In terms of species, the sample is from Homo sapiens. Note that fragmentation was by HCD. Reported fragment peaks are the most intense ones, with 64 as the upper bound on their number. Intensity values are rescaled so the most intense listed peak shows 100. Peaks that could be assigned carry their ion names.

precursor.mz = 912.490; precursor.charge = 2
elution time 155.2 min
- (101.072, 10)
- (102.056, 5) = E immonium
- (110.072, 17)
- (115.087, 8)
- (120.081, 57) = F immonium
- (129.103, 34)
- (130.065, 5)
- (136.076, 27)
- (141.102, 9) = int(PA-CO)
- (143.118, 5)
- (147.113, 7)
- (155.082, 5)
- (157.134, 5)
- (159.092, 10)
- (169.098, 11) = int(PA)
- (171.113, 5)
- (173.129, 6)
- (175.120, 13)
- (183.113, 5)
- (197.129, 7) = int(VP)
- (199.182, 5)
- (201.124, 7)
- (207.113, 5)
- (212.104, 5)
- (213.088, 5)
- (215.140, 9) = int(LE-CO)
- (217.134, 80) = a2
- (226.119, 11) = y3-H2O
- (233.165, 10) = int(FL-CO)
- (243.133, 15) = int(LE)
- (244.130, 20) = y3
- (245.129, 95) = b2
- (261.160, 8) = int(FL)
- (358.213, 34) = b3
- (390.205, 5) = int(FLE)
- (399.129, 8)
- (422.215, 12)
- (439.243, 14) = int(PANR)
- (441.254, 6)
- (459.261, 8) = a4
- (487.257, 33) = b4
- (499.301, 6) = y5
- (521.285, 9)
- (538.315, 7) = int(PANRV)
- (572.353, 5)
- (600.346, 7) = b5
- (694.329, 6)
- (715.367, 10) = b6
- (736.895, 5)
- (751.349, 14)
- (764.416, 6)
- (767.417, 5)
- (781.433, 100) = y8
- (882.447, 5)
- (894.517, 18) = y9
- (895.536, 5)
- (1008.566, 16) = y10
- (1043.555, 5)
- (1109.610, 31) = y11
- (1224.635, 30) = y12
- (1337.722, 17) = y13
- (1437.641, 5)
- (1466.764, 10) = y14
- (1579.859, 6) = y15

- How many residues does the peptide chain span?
  It contains 17 residues.

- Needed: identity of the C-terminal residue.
  Glycine (G).

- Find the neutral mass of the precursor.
  Applying (m/z − 1.00728) × 2 yields 1822.965 Da.

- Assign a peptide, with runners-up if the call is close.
  * PFLELDTNLPANRVPAG	0.99

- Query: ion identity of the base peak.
  Identity of m/z 781.433: y8 - the last 8 residues (PANRVPAG), charge 1+.

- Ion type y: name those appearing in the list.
  y3, y5, y8, y9, y10, y11, y12, y13, y14 and y15.